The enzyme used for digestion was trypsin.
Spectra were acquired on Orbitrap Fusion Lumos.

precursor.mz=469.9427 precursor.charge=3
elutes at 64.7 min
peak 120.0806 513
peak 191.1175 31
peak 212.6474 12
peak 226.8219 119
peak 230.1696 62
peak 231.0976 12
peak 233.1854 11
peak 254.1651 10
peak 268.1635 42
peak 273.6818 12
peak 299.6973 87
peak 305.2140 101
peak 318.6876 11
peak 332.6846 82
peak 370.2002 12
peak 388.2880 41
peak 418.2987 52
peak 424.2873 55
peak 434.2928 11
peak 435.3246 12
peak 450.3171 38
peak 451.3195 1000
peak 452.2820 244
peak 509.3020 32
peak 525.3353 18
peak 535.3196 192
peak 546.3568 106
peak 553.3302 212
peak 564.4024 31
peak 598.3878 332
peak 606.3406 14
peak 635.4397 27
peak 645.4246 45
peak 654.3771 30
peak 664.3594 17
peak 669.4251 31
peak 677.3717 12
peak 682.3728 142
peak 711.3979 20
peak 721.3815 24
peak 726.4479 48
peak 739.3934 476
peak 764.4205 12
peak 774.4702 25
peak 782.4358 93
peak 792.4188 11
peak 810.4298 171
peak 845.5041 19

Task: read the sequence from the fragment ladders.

Neutral mass 1406.806 Da (precursor m/z 469.9427, 3+).

Series: y; read from: C-terminus; start: water plus a proton (19.018):
y1 451.3195: +432.3017 = K(+304.21)
y2 598.3878: +147.0683 = F
y3 669.4251: +71.0373 = A
y4 726.4479: +57.0228 = G
MH+ exceeds the last y ion by 681.37, corresponding to a stretch that the mass alone does not identify

b ions read from the N-terminal end; the starting point is a proton (1.007):
b1 452.2820: +451.2747 = F with the terminal +304.21
b2 553.3302: +101.0482 = T
b3 682.3728: +129.0426 = E
b4 739.3934: +57.0206 = G
b5 810.4298: +71.0364 = A
Subtracting water and the last b ion from MH+: 579.37 = a gap (could be F + K(+304.21), in either order)

The peptide that matches is (+304.21)-FTEGAFK(+304.21), with a calculated mass of 1406.805 Da.

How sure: confident, 99%
Marked peaks: F immonium 120.08; internal TE 231.10; y2++ 299.70; cleaved tag 305.21; a1+ 424.29; y1-NH3+ 434.29; y1+ 451.32; b1+ 452.28; a2+ 525.34; b2-H2O+ 535.32; b2+ 553.33; y2+ 598.39; a3+ 654.38; b3-H2O+ 664.36; y3+ 669.43; b3+ 682.37; a4+ 711.40; b4-H2O+ 721.38; y4+ 726.45; b4+ 739.39; a5+ 782.44; b5-H2O+ 792.42; b5+ 810.43